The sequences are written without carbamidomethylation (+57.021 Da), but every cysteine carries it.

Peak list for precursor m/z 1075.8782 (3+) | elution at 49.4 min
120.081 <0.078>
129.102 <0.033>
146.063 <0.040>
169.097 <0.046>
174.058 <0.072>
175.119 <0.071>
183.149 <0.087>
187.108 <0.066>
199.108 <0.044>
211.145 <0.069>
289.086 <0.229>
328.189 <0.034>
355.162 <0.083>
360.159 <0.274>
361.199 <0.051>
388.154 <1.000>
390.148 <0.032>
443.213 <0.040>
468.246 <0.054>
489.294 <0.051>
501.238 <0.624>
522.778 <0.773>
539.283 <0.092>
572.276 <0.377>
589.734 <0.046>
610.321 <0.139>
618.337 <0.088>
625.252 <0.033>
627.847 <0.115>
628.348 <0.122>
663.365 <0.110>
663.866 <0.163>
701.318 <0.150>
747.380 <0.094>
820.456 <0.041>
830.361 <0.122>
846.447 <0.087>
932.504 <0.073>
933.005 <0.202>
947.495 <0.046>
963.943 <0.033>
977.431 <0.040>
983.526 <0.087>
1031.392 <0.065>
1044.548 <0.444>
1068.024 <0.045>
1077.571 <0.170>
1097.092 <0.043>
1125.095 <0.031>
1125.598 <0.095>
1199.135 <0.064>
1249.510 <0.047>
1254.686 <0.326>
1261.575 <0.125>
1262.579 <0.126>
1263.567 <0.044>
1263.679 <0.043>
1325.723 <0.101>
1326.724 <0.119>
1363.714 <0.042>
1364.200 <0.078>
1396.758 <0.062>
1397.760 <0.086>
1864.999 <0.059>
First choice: (ac)-MDVLAEEFGNLTPEQLAAPIPTVEEKWR (prob. 99%)
Elemental formula: C145H225N35O46S
Theoretical neutral mass: 3224.6064 Da
Matched intensity: 84%
Backbone bonds with an ion: 21 of 27
Source protein: DNA-directed RNA polymerase III subunit RPC2 (POLR3B, Q9NW08)
Position in protein: 1-28
Measured neutral mass: 3224.613 Da
Residues whose order the peaks leave open: G9-L11, P13-L16, P19-I20
Fragment annotation:
F immonium 120.081
a1 146.063
internal-AP 169.097
b1 174.058
y1 175.119
internal-PI-CO 183.149
internal-TP 199.108
internal-PI 211.145
b2 289.086
internal-DVL 328.189
internal-PEQ 355.162
a3 360.159
y2 361.199
b3 388.154
internal-LAEE 443.213
internal-PEQL 468.246
y3 489.294
b4 501.238
y8(2+) 522.778
internal-PEQLA 539.283
b5 572.276
internal-PEQLAA 610.321
y4 618.337
y10(2+) 627.847
y10(2+)+i 628.348
y11(2+) 663.365
y11(2+)+i 663.866
b6 701.318
y5 747.380
b7 830.361
y6 846.447
y16(2+) 932.504
y7 947.495
b8 977.431
y8 1044.548
y20(2+) 1125.095
y10 1254.686
b11 1261.575
b11+i 1262.579
y11 1325.723
y11+i 1326.724
y12 1396.758
y12+i 1397.760

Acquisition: The sample is from Homo sapiens. Sample conditions: clinical group: histologically normal; time: fetal; material: ovary; extract: basic reversed-phase peptide fractionation; method: basic reversed-phase fractionation, LTQ Orbitrap Velos; fraction: 16. Digest: trypsin. The data were collected using HCD fragmentation.